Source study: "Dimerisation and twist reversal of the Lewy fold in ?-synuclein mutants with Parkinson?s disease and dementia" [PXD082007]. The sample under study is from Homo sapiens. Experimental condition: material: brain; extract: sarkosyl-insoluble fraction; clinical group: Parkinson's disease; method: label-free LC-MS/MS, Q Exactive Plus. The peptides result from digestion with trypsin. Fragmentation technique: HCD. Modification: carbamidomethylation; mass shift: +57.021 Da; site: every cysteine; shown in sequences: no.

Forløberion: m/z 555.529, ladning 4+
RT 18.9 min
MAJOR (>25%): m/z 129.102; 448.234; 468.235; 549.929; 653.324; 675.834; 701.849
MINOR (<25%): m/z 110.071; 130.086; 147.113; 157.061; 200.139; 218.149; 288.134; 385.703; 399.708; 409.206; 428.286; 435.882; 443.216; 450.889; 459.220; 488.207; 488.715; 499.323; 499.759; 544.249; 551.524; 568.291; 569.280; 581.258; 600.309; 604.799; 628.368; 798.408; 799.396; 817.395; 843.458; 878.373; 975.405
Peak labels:
- y1-H2O+, 129.102
- y14+++, 468.235
- y14++, 701.849
- y13++, 653.324
- y1+, 147.113
- Imm-H, 110.071
- y2+, 218.149
- y4+, 428.286
- y1-NH3+, 130.086
- b8+, 817.395
- b5+, 459.220
- y11++, 569.280
- b8-H2O+, 799.396
- y6+, 628.368
- b8++, 409.206
- b2+, 200.139
- y13+++, 435.882
- y12++, 604.799
- y5+, 499.323
- PPAEGE internal, 581.258
Assignment: KASGDKETPPAEGEGHEAPIAK
Chance of being right: 99%
Mods: none
Cleavages seen: 11 of 21
Protein match: SH3 and PX domain-containing protein 2A (SH3PXD2A, Q5TCZ1)
Measured neutral mass: 2218.087 Da
Residues the ladder does not order: K1-A2, S3-D5, K6-T8, E12-H16, P19-I20